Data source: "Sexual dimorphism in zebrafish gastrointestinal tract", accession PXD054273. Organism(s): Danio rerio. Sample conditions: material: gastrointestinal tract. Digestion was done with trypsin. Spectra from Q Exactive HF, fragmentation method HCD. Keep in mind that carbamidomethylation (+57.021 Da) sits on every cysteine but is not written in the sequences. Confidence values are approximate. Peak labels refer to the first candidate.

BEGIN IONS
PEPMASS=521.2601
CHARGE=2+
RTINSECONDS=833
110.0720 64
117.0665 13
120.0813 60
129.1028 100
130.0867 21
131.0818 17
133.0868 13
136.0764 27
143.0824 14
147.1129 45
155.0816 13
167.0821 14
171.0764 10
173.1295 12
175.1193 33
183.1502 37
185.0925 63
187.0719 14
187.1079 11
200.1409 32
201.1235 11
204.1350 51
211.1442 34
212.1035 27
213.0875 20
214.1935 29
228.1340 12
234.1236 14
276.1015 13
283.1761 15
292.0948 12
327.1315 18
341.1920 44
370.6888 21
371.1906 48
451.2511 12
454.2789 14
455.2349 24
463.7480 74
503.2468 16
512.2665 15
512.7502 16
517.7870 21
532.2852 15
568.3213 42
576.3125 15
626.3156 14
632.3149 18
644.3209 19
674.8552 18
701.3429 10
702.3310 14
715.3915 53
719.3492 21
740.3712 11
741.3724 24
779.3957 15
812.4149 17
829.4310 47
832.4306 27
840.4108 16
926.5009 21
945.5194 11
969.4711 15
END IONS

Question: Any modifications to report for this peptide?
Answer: No, nothing to report.

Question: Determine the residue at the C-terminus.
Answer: K, lysine.

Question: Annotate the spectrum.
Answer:
- 147.1129: y1
- 204.1350: y2
- 341.1920: y3
- 454.2789: y4
- 568.3213: y5
- 715.3915: y6
- 829.4310: y7
- 463.7480: y8++
- 213.0875: b2
- 327.1315: b3
- 129.1028: y1-H2O
- 130.0867: y1-NH3
- 187.1079: y2-NH3
- 812.4149: y7-NH3
- 455.2349: y8-NH3++
- 185.0925: a2
- 512.7502: parent-NH3++
- 200.1409: internal NI-CO
- 212.1035: internal PN
- 228.1340: internal NI
- 512.2665: internal FNIH
- 110.0720: immonium H
- 120.0813: immonium F

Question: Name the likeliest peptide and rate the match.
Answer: DPNFNIHGK (very strong)